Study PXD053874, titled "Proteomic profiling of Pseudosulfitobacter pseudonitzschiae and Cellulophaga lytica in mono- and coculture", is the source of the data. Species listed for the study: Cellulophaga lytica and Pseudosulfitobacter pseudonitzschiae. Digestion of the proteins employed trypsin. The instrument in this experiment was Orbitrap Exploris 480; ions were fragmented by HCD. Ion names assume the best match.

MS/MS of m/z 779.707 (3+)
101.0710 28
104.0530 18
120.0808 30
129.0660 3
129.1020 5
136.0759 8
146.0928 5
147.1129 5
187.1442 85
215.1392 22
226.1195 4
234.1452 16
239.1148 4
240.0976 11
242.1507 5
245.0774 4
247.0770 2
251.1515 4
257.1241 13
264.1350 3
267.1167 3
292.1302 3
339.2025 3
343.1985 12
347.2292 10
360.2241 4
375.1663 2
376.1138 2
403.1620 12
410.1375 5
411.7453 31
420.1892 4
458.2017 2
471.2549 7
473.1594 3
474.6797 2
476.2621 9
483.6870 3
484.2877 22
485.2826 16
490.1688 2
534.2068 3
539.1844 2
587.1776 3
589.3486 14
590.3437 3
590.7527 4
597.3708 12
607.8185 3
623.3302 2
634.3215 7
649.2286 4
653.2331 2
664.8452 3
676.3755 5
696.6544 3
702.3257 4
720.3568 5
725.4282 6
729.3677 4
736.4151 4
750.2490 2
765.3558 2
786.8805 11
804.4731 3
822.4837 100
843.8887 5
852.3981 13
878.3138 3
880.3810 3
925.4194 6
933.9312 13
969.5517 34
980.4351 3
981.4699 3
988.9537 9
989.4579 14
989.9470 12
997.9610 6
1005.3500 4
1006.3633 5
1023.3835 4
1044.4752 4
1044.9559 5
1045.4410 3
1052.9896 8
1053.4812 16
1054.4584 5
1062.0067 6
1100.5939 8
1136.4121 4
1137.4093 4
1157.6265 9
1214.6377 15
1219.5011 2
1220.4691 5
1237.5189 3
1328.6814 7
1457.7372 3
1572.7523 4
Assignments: y1 at 147.1129, y2 at 234.1452, y3 at 347.2292, y4 at 484.2877, y5 at 597.3708, y6 at 725.4282, y7 at 822.4837, y7++ at 411.7453, y8 at 969.5517, y8++ at 485.2826, y9 at 1100.5939, y10 at 1157.6265, y11 at 1214.6377, y11++ at 607.8185, y12 at 1328.6814, y12++ at 664.8452, y13 at 1457.7372, y13++ at 729.3677, y14 at 1572.7523, y14++ at 786.8805, y15++ at 852.3981, y16++ at 933.9312, y17++ at 997.9610, b2 at 215.1392, b3 at 343.1985, b4 at 471.2549, b5 at 634.3215, b6 at 765.3558, b7 at 880.3810, b11 at 1237.5189, y1-H2O at 129.1020, y7-H2O at 804.4731, y13-H2O++ at 720.3568, y15-NH3++ at 843.8887, y16-NH3++ at 925.4194, y17-H2O++ at 988.9537, y18-H2O++ at 1052.9896, y18-NH3++ at 1053.4812, b11-H2O at 1219.5011, a2 at 187.1442, PQ internal at 226.1195, LQ internal at 242.1507, DE internal at 245.0774, MD internal at 247.0770, LH internal at 251.1515, QQ internal at 257.1241, QY-CO internal at 264.1350, QY internal at 292.1302, PQL internal at 339.2025, YMD internal at 410.1375, QQY internal at 420.1892, PQLH internal at 476.2621, YMDE internal at 539.1844, PQLHI internal at 589.3486, PQLHIS internal at 676.3755, Q immonium at 101.0710, M immonium at 104.0530, F immonium at 120.0808, Y immonium at 136.0759, y17-H2O++ iso1 at 989.4579
Match: TLQQYMDENGGMFPQLHISK
ID confidence: firm
Not ruled out: none in contention
Share of listed intensity explained: 82%
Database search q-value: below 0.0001
Protein's organism: Cellulophaga lytica
Precursor neutral mass: 2336.099 Da
Residues whose order the peaks leave open: T1-L2